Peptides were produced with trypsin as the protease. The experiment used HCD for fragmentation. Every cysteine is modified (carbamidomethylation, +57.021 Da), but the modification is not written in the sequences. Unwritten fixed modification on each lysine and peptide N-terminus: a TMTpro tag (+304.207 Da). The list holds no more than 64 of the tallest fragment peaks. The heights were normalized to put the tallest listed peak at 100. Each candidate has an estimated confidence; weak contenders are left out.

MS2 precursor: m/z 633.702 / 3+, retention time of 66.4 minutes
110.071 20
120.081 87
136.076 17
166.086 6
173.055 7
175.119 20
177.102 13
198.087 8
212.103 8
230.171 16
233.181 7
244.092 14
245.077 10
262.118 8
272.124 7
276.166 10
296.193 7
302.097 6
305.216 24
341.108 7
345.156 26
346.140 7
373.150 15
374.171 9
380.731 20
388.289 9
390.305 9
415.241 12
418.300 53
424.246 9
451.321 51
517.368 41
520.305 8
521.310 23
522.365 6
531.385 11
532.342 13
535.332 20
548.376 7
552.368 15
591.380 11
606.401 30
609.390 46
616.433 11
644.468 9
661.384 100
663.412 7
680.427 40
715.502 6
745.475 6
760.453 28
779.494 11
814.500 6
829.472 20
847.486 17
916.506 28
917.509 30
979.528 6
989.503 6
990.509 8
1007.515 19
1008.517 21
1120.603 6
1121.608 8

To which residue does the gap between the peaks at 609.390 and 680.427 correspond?
Subtraction gives 71.037, which matches the residue mass of alanine (A) (71.037).

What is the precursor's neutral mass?
Mass (neutral) 1898.084 Da, computed as (m/z − 1.00728) × 3.

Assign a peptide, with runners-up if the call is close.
{"LGGEVSCLVAGTK": "99%"}

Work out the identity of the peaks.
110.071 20 unknown
120.081 87 unknown
136.076 17 unknown
166.086 6 unknown
173.055 7 unknown
175.119 20 unknown
177.102 13 unknown
198.087 8 unknown
212.103 8 unknown
230.171 16 unknown
233.181 7 unknown
244.092 14 internal GGE
245.077 10 unknown
262.118 8 unknown
272.124 7 unknown
276.166 10 unknown
296.193 7 y3-H2O^2
302.097 6 unknown
305.216 24 cleaved tag
341.108 7 unknown
345.156 26 unknown
346.140 7 unknown
373.150 15 unknown
374.171 9 unknown
380.731 20 unknown
388.289 9 unknown
390.305 9 a1
415.241 12 unknown
418.300 53 b1
424.246 9 unknown
451.321 51 y1
517.368 41 unknown
520.305 8 unknown
521.310 23 unknown
522.365 6 unknown
531.385 11 unknown
532.342 13 b3
535.332 20 unknown
548.376 7 unknown
552.368 15 y2
591.380 11 y3-H2O
606.401 30 unknown
609.390 46 y3
616.433 11 unknown
644.468 9 unknown
661.384 100 b4
663.412 7 unknown
680.427 40 y4
715.502 6 unknown
745.475 6 unknown
760.453 28 b5
779.494 11 y5
814.500 6 unknown
829.472 20 b6-H2O
847.486 17 b6
916.506 28 unknown
917.509 30 unknown
979.528 6 unknown
989.503 6 b7-H2O
990.509 8 unknown
1007.515 19 b7
1008.517 21 b7 M+1
1120.603 6 b8
1121.608 8 b8 M+1

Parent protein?
Electron transfer flavoprotein subunit alpha, mitochondrial (ETFA, P13804), residues 47 to 59.